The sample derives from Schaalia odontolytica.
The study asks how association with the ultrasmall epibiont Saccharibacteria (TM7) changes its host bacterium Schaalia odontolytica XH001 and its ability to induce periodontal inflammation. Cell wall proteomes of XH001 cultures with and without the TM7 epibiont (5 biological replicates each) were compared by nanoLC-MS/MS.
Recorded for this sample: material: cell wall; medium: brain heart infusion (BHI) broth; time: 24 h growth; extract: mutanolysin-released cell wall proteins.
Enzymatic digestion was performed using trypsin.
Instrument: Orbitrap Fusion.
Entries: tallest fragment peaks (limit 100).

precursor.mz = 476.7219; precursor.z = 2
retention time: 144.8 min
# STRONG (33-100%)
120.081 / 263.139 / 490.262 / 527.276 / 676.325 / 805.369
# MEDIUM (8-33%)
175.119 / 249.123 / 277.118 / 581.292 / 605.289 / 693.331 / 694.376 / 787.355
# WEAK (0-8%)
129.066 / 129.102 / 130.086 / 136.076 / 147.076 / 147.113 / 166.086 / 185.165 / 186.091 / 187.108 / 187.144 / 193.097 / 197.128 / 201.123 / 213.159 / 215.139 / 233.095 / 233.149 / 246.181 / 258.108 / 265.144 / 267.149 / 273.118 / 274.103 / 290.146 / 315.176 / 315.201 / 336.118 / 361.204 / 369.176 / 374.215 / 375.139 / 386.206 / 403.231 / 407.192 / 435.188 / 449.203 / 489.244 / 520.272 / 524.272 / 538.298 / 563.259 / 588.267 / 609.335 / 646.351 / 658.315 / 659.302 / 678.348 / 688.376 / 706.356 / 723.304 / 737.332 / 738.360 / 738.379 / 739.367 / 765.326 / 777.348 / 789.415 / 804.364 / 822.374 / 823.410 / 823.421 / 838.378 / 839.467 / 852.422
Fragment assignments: 175.119 is y1 | 290.146 is y2 | 403.231 is y3 | 490.262 is y4 | 605.289 is y5 | 676.325 is y6 | 805.369 is y7 | 277.118 is b2 | 273.118 is y2-NH3 | 386.206 is y3-NH3 | 588.267 is y5-NH3 | 658.315 is y6-H2O | 659.302 is y6-NH3 | 787.355 is y7-H2O | 249.123 is a2 | 201.123 is internal SL | 274.103 is internal ADS | 120.081 is Imm-F
Possible peptides:
1. FEADSLDR: high
Precursor error: -0.6 ppm
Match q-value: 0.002
Measured neutral mass: 951.429 Da
Specificity: one end was not made by the enzyme
Residues whose order the peaks leave open: none